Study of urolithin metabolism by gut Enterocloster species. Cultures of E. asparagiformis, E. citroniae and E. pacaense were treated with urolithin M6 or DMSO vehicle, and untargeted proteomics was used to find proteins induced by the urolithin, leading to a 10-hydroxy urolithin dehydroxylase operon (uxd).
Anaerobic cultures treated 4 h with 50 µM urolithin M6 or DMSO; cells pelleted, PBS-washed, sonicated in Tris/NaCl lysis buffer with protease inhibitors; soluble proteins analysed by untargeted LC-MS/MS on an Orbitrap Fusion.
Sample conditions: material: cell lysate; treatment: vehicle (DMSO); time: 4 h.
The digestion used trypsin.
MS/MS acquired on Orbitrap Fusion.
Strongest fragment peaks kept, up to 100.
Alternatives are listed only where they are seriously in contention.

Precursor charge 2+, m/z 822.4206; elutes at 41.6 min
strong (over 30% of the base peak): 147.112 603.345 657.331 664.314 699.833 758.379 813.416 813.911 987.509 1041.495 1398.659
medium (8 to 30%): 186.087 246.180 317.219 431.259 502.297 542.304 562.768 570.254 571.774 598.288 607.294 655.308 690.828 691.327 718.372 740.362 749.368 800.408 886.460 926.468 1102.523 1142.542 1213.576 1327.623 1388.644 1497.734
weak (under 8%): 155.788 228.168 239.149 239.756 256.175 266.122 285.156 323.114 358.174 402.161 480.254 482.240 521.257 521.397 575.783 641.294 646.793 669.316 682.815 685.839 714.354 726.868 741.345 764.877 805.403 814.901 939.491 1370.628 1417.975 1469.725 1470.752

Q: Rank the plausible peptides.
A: VRTNADTPADTANAVK
Certainty: confident

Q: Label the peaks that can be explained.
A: 147.112 (y1); 186.087 (internal NA); 228.168 (y2-H2O); 239.149 (b2-NH3); 246.180 (y2); 256.175 (b2); 285.156 (internal NAV); 317.219 (y3); 358.174 (internal TANA); 402.161 (internal TNAD); 431.259 (y4); 502.297 (y5); 542.304 (b5); 562.768 (b11-H2O 2+); 570.254 (internal PADTAN); 571.774 (b11 2+); 598.288 (b12-H2O 2+); 603.345 (y6); 607.294 (b12 2+); 655.308 (b13-H2O 2+); 657.331 (b6); 664.314 (b13 2+); 690.828 (b14-H2O 2+); 691.327 (b14-H2O 2+ iso1); 699.833 (b14 2+); 718.372 (y7); 740.362 (b7-H2O); 741.345 (b7-NH3); 749.368 (b15 2+); 758.379 (b7); 813.416 (parent-H2O 2+); 813.911 (parent-NH3 2+); 886.460 (y9); 926.468 (b9); 987.509 (y10); 1041.495 (b10); 1142.542 (b11); 1213.576 (b12); 1327.623 (b13); 1398.659 (b14); 1469.725 (a15); 1497.734 (b15)

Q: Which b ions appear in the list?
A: b2, b5, b6, b7, b9, b10, b11, b12, b13, b14 and b15.